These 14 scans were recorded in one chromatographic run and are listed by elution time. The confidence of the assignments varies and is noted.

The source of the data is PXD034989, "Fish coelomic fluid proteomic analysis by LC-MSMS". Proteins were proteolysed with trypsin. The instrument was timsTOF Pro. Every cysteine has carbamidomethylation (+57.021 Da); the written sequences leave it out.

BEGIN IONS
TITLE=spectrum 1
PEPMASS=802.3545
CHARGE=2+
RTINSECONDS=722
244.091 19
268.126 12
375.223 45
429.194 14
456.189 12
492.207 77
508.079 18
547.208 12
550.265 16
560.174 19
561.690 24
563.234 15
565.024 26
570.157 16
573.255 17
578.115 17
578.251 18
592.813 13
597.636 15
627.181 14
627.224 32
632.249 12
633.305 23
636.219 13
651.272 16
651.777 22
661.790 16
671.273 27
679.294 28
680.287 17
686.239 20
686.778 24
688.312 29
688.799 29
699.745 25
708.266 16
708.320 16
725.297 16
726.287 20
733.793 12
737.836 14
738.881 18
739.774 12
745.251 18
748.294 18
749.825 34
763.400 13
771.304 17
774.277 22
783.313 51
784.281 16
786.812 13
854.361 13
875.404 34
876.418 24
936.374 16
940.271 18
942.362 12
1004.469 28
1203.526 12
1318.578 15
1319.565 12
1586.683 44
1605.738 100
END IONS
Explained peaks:
268.13	b3-H2O
375.22	y3
633.31	y5
651.27	y11-NH3²⁺
651.78	y11-NH3²⁺+i
679.29	y12-H2O²⁺
688.31	y12²⁺
737.84	y13²⁺
875.40	y7
1318.58	y11
Top candidate: EVGEGEQNQEEVEK
Probability: 90%
Measured neutral mass: 1602.694 Da

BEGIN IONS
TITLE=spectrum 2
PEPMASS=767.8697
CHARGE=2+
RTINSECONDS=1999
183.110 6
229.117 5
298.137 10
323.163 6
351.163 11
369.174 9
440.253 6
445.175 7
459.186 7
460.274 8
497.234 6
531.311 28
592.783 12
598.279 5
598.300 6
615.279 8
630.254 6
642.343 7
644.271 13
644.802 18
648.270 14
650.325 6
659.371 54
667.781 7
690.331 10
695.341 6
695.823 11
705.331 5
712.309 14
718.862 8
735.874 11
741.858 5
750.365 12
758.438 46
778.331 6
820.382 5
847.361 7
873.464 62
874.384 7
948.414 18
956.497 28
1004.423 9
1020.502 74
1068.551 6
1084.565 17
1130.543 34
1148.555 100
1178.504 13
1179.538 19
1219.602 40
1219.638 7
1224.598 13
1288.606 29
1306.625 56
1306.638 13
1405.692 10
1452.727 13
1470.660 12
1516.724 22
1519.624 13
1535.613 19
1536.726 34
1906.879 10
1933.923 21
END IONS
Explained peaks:
229.12	b2
298.14	b3-H2O
369.17	b4-H2O
460.27	y4
497.23	b5-H2O
531.31	y5
598.28	b6-CH4SO
642.34	y6-NH3
644.27	b6-H2O
659.37	y6
735.87	precursor-CH4SO²⁺
758.44	y7
873.46	y8
956.50	y9-CH4SO
1004.42	b9
1020.50	y9
1084.57	y10-CH4SO
1130.54	y10-H2O
1148.56	y10
1219.60	y11
1288.61	y12-H2O
1306.63	y12
1405.69	y13
Top candidate: EVSAQM(+15.99)DVQAEALK
Probability: 99%
Measured neutral mass: 1533.725 Da

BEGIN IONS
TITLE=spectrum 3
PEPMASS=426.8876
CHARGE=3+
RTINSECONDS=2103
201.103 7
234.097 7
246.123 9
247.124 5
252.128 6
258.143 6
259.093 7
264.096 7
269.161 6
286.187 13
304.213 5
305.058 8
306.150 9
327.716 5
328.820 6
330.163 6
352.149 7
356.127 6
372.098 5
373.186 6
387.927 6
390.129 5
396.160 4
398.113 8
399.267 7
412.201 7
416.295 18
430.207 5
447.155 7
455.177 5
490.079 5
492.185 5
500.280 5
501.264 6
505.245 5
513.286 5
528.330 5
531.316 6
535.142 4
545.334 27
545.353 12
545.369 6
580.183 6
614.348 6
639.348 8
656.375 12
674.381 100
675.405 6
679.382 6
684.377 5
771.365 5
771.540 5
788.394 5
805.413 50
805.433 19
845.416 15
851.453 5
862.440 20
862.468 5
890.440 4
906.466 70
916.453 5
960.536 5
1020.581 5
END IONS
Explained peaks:
259.09	int(EE)
286.19	y2-NH3
373.19	b3
390.13	int(MEE)
399.27	y3-NH3
416.30	y3
501.26	y8-H2O²⁺
545.33	y4
656.38	y5-H2O
674.38	y5
788.39	y6-NH3
805.43	y6
906.47	y7
Top candidate: VCLTMEEIKR
Probability: 98%
Measured neutral mass: 1277.641 Da

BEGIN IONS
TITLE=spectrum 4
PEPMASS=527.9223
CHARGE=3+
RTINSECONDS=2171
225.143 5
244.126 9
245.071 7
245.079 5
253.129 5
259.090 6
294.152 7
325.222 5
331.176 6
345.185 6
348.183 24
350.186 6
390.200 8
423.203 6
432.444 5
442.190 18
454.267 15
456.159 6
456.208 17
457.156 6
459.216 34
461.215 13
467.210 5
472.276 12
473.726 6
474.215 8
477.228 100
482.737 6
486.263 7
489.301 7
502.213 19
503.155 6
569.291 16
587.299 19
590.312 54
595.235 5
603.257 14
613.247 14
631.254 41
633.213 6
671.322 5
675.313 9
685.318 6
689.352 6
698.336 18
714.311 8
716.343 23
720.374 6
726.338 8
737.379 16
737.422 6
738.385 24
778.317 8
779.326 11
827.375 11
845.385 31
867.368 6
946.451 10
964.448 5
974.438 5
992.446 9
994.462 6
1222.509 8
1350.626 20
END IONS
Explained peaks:
244.13	y2-NH3
259.09	int(EE)
294.15	b5²⁺
325.22	b3-H2O
348.18	y3
390.20	int(EFI)
423.20	b7²⁺
454.27	b4-H2O
459.22	y4-H2O
472.28	b4
477.23	y4
502.21	int(KEDE)
569.29	b5-H2O
587.30	b5
590.31	y5
675.31	y11-H2O²⁺
698.34	b6-H2O
716.34	b6
737.38	y6
827.38	b7-H2O
845.39	b7
974.44	b8-H2O
992.45	b8
1222.51	y10-NH3
Top candidate: TLKEDEEFIESNK
Probability: 99%
Measured neutral mass: 1580.745 Da

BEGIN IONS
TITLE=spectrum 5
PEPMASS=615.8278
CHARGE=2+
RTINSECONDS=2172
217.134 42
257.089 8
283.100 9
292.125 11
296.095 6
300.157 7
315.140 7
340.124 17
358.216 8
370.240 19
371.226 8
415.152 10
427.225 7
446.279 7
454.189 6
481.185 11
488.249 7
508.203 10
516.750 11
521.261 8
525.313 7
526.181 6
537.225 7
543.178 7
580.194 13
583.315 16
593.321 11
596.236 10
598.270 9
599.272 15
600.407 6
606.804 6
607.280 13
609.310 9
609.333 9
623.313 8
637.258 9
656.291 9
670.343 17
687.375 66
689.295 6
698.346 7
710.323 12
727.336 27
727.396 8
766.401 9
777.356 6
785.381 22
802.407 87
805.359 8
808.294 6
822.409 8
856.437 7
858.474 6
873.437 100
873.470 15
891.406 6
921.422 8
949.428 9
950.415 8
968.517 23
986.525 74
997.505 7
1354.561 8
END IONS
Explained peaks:
217.13	a2
300.16	int(LAD)
358.22	b3
371.23	y3-NH3
670.34	y6-NH3
687.38	y6
785.38	y7-NH3
802.41	y7
873.44	y8
968.52	y9-H2O
986.53	y9
Top candidate: MILADNGQQLK
Probability: 90%
Measured neutral mass: 1229.641 Da

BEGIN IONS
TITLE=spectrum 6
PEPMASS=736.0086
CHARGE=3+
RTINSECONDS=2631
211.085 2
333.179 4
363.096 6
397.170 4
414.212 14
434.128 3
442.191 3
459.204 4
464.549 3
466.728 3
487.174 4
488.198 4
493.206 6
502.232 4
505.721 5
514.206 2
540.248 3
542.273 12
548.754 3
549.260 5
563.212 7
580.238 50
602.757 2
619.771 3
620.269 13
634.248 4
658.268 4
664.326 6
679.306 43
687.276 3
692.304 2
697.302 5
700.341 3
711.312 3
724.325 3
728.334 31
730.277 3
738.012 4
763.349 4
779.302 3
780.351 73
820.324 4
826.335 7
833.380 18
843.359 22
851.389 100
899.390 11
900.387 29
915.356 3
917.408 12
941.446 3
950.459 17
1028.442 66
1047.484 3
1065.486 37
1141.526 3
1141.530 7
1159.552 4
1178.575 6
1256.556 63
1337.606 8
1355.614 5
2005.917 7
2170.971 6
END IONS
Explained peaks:
333.18	y3
363.10	int(SCD)
414.21	b3
466.73	y9-H2O²⁺
493.21	y4
505.72	b9-H2O²⁺
542.27	b4
563.21	y5-NH3
580.24	y5
619.77	b11-H2O²⁺
620.27	b11-NH3²⁺
679.31	y6
700.34	a6
711.31	b6-NH3
728.33	b6
780.35	y7
826.34	b7-NH3
833.38	y8-H2O
843.36	b7
851.39	y8
900.39	b8
950.46	y9
1028.44	b9
1047.48	y10-H2O
1065.49	y10
1141.53	b10
1178.58	y11
1256.56	b11
1337.61	b12-H2O
1355.61	b12
Top candidate: IHYQGEDGQLDVATVSCDAK
Probability: 99%
Measured neutral mass: 2205.004 Da

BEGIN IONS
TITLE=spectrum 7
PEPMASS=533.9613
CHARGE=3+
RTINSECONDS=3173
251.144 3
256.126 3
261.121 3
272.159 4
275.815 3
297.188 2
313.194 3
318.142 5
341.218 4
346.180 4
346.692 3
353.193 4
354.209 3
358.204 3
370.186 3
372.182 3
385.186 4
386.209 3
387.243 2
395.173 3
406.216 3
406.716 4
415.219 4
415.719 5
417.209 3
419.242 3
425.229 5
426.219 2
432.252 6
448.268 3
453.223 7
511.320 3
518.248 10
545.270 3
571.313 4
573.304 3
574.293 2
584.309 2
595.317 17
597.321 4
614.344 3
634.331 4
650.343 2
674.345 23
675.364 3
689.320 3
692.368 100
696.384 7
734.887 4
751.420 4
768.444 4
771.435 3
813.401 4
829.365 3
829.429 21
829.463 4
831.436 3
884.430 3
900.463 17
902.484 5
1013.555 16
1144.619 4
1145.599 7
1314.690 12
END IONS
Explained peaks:
261.12	int(PY)
272.16	int(TGL)
318.14	int(PYG)
346.69	y6²⁺
358.20	y3-NH3
406.22	y7-H2O²⁺
415.22	y7²⁺
417.21	int(PYGV)
432.25	y4
453.22	int(MLAH)
595.32	y5
692.37	y6
734.89	y14-H2O²⁺
771.44	b8
829.43	y7
900.46	y8
1013.56	y9
1314.69	y12
Top candidate: IATGLMLAHPYGVTR
Probability: 99%
Measured neutral mass: 1598.862 Da

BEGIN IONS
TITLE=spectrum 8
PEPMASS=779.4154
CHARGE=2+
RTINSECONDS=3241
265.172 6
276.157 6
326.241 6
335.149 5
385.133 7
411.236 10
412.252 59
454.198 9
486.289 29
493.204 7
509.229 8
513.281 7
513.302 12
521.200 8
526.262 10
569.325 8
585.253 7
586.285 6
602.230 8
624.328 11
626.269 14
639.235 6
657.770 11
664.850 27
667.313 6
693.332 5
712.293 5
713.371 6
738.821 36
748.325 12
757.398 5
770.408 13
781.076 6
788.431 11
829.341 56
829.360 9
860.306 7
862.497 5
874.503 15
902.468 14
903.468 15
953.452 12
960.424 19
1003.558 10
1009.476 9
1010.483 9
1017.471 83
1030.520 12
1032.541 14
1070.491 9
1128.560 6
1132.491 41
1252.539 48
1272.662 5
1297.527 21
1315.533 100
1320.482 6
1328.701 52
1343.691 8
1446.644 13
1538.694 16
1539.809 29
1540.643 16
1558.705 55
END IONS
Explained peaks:
412.25	y4
513.30	y5
624.33	y6-NH3
770.41	b7
788.43	y7
902.47	y8
903.47	y8+i
1030.52	y9
1128.56	b10-H2O
1272.66	y11
1343.69	y12
Top candidate: TLAELQNFQTPPAK
Probability: 90%
Measured neutral mass: 1556.816 Da

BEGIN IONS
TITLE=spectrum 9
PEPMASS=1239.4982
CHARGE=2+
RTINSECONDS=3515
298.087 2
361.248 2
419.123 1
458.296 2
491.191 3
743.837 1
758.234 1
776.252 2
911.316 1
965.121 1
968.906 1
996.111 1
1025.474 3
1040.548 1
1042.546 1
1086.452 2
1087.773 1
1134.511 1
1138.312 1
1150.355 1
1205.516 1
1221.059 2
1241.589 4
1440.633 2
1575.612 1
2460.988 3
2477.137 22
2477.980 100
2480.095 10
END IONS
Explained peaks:
361.25	y3
458.30	y4
758.23	b8-H2O
776.25	b8
1025.47	y9
1086.45	y19-H2O²⁺
2477.98	precursor
Top candidate: GCADGDEAYTSYYSDSDYPITK
Probability: 60%
Other candidates: something else (prob. 40%)
Measured neutral mass: 2476.982 Da

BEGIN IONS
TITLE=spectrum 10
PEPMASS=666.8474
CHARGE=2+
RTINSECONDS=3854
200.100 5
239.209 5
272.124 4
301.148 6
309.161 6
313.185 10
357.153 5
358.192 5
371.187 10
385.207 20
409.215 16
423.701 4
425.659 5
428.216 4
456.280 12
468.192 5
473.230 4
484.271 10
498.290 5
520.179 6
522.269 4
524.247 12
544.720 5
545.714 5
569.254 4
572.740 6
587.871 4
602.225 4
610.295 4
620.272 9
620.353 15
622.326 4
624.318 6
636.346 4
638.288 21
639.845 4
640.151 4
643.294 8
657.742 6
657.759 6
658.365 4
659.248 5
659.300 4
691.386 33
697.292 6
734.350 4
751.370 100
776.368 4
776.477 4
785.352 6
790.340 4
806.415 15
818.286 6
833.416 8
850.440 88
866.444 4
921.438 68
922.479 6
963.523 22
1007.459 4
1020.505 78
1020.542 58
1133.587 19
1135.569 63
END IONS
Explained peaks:
200.10	b2
313.19	b3
620.35	y5
622.33	y11-H2O²⁺
691.39	y6
806.42	y7
921.44	y8
1020.51	y9
1133.59	y10
Top candidate: AQIVDDAFNLAR
Probability: 95%
Measured neutral mass: 1331.680 Da
Probable co-eluting peptide: VVDGLVINDFSR (2+), giving b4 371.19, y3 409.22, b5 484.27, y4 524.25, y5 638.29, y6 751.37, y7 850.44, y8 963.52, y9 1020.54, y10 1135.57

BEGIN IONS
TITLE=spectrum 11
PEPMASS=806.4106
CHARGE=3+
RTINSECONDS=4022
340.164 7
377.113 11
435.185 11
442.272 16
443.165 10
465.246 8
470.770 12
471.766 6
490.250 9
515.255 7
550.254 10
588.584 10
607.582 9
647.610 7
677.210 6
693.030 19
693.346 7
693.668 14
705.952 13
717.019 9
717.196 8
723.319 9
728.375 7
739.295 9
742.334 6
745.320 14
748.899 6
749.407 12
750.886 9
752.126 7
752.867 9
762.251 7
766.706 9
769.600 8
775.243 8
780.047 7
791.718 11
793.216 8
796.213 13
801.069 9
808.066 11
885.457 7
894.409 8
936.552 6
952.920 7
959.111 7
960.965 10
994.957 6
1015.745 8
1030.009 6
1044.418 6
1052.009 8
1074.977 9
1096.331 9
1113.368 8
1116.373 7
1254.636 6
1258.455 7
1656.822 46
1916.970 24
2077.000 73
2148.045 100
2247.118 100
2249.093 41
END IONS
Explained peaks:
377.11	int(CDT)
470.77	y8²⁺
748.90	y13²⁺
885.46	y15²⁺
1030.01	y17-H2O²⁺
1656.82	y14
1916.97	y16
2077.00	y17
2148.05	y18
2247.12	y19
Top candidate: AVVACFICDTKPDSHEILLTK
Probability: 90%
Measured neutral mass: 2416.210 Da

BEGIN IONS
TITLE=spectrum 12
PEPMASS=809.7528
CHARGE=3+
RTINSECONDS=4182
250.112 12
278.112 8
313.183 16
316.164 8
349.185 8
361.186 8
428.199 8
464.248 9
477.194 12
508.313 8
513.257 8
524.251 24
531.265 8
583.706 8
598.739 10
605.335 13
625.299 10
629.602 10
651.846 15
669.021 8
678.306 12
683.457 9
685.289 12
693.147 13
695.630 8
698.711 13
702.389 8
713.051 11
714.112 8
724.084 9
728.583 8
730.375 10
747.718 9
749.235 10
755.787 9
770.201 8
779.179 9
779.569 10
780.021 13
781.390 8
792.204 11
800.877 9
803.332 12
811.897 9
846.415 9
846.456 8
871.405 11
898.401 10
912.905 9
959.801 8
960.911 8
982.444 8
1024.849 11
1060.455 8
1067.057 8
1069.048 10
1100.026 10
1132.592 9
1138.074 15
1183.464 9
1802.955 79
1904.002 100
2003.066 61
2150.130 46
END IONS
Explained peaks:
278.11	b2
361.19	int(NFV)
524.25	b4
625.30	b5
846.42	y7
1067.06	y19-NH3²⁺
1132.59	y20²⁺
1802.96	y16
1904.00	y17
2003.07	y18
2150.13	y19
Top candidate: YNFVTPLTSMVVTKPEDETKK
Probability: 90%
Measured neutral mass: 2426.237 Da

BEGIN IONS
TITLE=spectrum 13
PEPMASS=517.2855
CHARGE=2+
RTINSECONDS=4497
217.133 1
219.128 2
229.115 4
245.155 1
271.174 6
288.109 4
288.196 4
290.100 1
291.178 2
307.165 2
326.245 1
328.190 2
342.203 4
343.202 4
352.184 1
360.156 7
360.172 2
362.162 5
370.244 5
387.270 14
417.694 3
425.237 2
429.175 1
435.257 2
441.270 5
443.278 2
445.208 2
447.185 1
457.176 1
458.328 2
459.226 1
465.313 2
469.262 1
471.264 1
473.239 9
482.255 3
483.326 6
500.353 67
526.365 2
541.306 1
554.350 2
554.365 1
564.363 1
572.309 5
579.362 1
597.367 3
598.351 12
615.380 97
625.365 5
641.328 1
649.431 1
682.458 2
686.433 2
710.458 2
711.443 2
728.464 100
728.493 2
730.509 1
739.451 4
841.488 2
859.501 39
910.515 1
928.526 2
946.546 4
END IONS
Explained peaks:
229.12	int(LD)
271.17	y2-NH3
326.25	int(LVL)
342.20	int(LDL)
360.16	int(MLD)
370.24	y3-NH3
387.27	y3
441.27	int(LDLV)
473.24	int(MLDL)
483.33	y4-NH3
500.35	y4
597.37	y5-H2O
598.35	y5-NH3
615.38	y5
710.46	y6-H2O
711.44	y6-NH3
728.46	y6
841.49	y7-H2O
859.50	y7
928.53	y8-H2O
Top candidate: SSMLDLVLR
Probability: 99%
Measured neutral mass: 1032.556 Da

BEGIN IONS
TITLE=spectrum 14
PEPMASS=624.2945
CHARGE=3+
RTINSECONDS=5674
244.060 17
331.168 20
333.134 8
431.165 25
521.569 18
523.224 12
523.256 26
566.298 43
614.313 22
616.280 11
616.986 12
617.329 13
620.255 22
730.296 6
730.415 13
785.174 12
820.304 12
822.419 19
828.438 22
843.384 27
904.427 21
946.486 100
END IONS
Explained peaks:
523.22	b4
617.33	y5
730.42	y6
946.49	y8
Top candidate: DLM(+15.99)FSDSITDLMELPK
Probability: 90%
Measured neutral mass: 1869.862 Da